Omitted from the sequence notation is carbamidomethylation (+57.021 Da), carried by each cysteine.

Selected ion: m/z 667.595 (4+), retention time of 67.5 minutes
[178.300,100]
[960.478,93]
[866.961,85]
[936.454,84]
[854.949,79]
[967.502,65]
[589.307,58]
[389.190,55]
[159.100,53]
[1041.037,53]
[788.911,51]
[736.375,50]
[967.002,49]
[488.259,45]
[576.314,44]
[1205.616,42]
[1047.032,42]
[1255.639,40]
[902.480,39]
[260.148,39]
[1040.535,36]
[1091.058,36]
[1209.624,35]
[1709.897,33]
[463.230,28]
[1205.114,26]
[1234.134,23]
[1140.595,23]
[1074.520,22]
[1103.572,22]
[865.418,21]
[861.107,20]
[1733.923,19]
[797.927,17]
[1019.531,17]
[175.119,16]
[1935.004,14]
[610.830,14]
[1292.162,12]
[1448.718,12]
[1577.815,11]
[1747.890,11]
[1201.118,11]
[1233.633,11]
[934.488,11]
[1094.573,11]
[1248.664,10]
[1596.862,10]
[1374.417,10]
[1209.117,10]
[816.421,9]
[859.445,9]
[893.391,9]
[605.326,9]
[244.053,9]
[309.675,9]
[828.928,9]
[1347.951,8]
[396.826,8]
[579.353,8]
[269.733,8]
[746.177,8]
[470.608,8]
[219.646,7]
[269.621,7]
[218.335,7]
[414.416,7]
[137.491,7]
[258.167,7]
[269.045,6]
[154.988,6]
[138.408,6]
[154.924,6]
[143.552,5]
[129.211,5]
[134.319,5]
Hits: {"AYGPGIEPTGNM[Oxidation]VKKRAEFTVETR": "near certain, 99%"}
Mods: oxidation on M12
Chemical formula: C116H187N33O37S
Monoisotopic mass: 2666.3486 Da
Explained intensity: 73%
Backbone bonds with an ion: 15 of 23
Protein match: Filamin-A (FLNA, P21333)
Organism: Homo sapiens
Neutral mass: 2666.351 Da
Order not fixed by the main ion series: A1-Y2, G3-G5, E7-G10, M12-K14
Matched peaks: z1 at 159.100, y1 at 175.119, z2 at 260.148, z3 at 389.190, c5 at 463.230, z4 at 488.259, c6 at 576.314, z5 at 589.307, y5 at 605.326, z10++ at 610.830, z6 at 736.375, c15++ at 788.911, z13++ at 797.927, z14++ at 854.949, z7 at 865.418, c16++ at 866.961, c17++ at 902.480, z8 at 936.454, c10 at 960.478, c18++ at 967.002, c18++ M+1 at 967.502, c19++ at 1040.535, c19++ M+1 at 1041.037, z18++ at 1047.032, c11 at 1074.520, c20++ at 1091.058, z19++ at 1103.572, c21++ at 1140.595, c22++ at 1205.114, c22++ M+1 at 1205.616, z22++ at 1209.117, c23++ at 1255.639, c14 at 1448.718, z14+H at 1709.897

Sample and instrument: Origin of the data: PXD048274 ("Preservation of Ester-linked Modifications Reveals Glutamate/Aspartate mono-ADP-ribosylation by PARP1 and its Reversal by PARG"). The specimen is from Homo sapiens. The study develops sample preparation that preserves labile ester-linked modifications to detect aspartate/glutamate mono-ADP-ribosylation by PARP1 and its removal by PARG. These runs are mono-ADP-ribose peptide enrichments (AbD43647 antibody) from H2O2-treated HPF1 knockout U2OS cells, prepared as whole cell lysate or nuclear soluble fraction and acquired with HCD- or ETD-based methods. Sample conditions: strain: U2OS; material: cells; genotype: HPF1 knockout; treatment: hydrogen peroxide; dose: 2 mM; time: 10 min; extract: nuclear soluble fraction, mono-ADP-ribose peptide enrichment. Proteolysis was carried out with trypsin. Instrument: Orbitrap Fusion Lumos (fragmentation by ETD).